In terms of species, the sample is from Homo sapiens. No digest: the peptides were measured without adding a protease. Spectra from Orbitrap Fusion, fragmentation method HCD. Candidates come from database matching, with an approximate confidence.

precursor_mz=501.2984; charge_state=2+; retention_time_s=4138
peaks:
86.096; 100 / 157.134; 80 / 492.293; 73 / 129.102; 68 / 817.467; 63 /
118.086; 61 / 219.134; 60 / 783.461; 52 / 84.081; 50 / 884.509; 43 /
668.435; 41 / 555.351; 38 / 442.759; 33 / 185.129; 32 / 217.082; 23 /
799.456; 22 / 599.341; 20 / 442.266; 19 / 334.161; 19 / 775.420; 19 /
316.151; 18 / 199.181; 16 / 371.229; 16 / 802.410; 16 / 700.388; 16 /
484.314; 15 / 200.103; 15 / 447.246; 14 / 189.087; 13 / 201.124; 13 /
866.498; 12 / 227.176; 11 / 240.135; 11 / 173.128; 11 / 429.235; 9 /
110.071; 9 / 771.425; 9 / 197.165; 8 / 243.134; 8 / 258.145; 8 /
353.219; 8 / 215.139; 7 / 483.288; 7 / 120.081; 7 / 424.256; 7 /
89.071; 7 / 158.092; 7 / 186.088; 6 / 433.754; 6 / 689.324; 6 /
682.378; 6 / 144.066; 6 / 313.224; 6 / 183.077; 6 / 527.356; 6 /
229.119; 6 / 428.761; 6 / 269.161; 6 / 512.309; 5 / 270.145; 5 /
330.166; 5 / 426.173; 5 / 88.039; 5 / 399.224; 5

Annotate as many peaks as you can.
  118.086 y(1) +V
  219.134 y(2) +T
  334.161 y(3) +D
  447.246 y(4) +L
  817.467 y(7) +KEL
  185.129 b(2) +AI
  313.224 b(3) +K
  442.266 b(4) +E
  555.351 b(5) +L
  668.435 b(6) +L
  783.461 b(7) +D
  884.509 b(8) +T
  442.759 b(8)++
  201.124 y(2)-H2O
  316.151 y(3)-H2O
  429.235 y(4)-H2O
  799.456 y(7)-H2O
  424.256 b(4)-H2O
  866.498 b(8)-H2O
  433.754 b(8)-H2O++
  157.134 a(2)
  527.356 a(5)
  492.293 precursor-H2O++
  189.087 int DT-CO
  199.181 int LL-CO
  215.139 int EL-CO
  217.082 int DT
  227.176 int LL
  229.119 int LD
  240.135 int KE-H2O
  243.134 int EL
  258.145 int KE
  330.166 int LDT
  353.219 int IKE-H2O
  371.229 int IKE
  484.314 int IKEL
  84.081 imm(K-NH3)
  86.096 imm(L/I)
  88.039 imm(D)

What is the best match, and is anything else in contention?
AIKELLDTV
Confidence: near certain, 99%

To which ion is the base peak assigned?
m/z 86.096 = imm(L/I); the immonium ion of leucine or isoleucine.

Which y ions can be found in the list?
y1, y2, y3, y4 and y7.

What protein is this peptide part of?
Programmed cell death protein 10 (PDCD10, Q9BUL8), residues 137 to 145.

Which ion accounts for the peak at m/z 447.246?
m/z 447.246 = y(4); the last 4 residues (LDTV), charge 1+.